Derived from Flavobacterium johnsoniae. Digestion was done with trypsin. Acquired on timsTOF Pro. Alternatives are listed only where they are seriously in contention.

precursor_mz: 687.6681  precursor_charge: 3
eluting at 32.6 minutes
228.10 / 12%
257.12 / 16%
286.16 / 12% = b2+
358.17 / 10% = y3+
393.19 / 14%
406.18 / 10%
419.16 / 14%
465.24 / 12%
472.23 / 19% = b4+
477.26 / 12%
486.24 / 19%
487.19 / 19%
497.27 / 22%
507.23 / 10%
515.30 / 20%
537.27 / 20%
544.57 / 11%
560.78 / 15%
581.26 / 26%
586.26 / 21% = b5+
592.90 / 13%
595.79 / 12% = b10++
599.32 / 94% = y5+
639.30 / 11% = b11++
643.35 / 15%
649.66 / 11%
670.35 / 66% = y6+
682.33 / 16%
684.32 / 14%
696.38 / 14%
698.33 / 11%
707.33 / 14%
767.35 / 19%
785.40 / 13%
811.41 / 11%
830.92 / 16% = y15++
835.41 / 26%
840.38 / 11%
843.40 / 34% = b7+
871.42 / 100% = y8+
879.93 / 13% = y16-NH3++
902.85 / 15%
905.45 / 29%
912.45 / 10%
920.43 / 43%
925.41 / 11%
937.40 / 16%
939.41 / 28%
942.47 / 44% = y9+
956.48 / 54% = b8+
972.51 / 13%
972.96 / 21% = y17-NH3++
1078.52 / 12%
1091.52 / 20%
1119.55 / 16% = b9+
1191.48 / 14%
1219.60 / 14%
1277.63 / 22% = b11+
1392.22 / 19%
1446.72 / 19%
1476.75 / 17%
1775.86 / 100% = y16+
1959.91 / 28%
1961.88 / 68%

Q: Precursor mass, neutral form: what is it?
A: It is 2059.982 Da, since (m/z − 1.00728) × 3 gives that value.

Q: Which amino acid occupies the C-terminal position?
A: Residue: histidine (H).

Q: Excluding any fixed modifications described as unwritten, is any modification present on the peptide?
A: No reportable modification.

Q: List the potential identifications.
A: VWDANKELYASNALQTTH - confident

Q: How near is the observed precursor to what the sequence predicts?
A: Against the calculated m/z of 687.6727, the error is -6.7 ppm.

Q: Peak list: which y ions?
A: y3, y5, y6, y8, y9, y15 and y16.

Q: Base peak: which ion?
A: The peak at m/z 1775.86 belongs to y16+, i.e. the last 16 residues (DANKELYASNALQTTH), charge 1+.

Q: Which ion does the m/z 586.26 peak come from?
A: At m/z 586.26 the ion is b5+, which denotes the first 5 residues (VWDAN), charge 1+.